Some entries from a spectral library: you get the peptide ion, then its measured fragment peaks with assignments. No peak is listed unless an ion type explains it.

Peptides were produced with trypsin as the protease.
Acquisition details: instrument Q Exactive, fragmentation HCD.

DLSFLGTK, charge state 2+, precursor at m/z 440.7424
74.060 1 imm T
84.081 4 imm K-NH3
86.097 37 imm L/I
88.040 5 a1
120.081 8 imm F
129.102 6 y1-H2O
130.086 3 y1-NH3
147.113 7 y1
201.123 100 a2
207.112 5 internal SF-CO
229.118 10 b2
230.149 2 y2-H2O
233.164 1 internal FL-CO
235.107 9 internal SF
248.160 5 y2
261.160 1 internal FL
272.160 1 internal LGT
287.171 2 y3-H2O
298.139 2 b3-H2O
305.181 15 y3
316.150 1 b3
348.190 1 internal LSF
400.254 1 y4-H2O
418.265 10 y4
565.333 5 y5
634.355 2 y6-H2O
652.365 24 y6
Confidence in the match: 99%

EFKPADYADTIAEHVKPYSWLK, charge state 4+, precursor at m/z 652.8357
217.082 19 internal DT
237.135 19 internal HV
249.123 30 a2
251.103 18 internal YS
260.197 37 y2
284.124 60 internal PAD
338.146 36 internal AEH
437.214 22 internal AEHV
447.187 21 internal PADY
533.309 17 y4
555.293 33 b5-H2O
579.327 33 y9++
633.252 17 internal PADYAD
643.849 17 y10++
670.319 100 b6-H2O
679.366 77 y11++
679.868 78 y11++ M+1
688.330 34 b6
735.910 43 y12++
736.411 44 y12++ M+1
786.432 37 y13++
786.934 45 y13++ M+1
793.424 87 y6
833.382 61 b7-H2O
834.941 18 y14-H2O++
835.449 22 y14-H2O++ M+1
843.946 69 y14++
844.447 78 y14++ M+1
851.392 24 b7
879.464 24 y15++
879.966 31 y15++ M+1
921.519 56 y7
1020.588 31 y8
1157.647 22 y9
Confidence in the match: 99%